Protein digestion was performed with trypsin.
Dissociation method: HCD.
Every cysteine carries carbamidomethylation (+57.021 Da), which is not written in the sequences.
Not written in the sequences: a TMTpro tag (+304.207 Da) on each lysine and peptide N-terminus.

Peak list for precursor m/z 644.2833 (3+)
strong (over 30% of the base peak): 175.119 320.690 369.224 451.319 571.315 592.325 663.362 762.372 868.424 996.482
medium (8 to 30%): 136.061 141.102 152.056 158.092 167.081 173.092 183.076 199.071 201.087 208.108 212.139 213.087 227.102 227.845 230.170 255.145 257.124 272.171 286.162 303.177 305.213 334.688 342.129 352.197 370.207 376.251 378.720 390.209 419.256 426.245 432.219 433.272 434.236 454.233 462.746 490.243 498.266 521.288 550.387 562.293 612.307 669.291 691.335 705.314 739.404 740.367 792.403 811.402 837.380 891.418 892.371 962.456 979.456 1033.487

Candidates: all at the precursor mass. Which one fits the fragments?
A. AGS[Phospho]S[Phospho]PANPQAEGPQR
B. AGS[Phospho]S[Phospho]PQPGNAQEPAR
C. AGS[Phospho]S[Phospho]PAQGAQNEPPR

Choice C, AGS[Phospho]S[Phospho]PAQGAQNEPPR. Matches among the b and y ions: 5 for A, 3 for B and 11 for C.

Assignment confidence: almost certain
Labelled peaks: 868.424 = y8; 369.224 = y3; 175.119 = y1; 996.482 = y9; 352.197 = y3-NH3; 612.307 = y5; 740.367 = y6; 376.251 = b1; 433.272 = b2; 305.213 = tag ion; 255.145 = y2-NH3; 979.456 = y9-NH3; 158.092 = y1-NH3; 669.291 = b4-H3PO4; 811.402 = y7; 272.171 = y2; 837.380 = b6-H3PO4; 498.266 = y4; 257.124 = internal AQG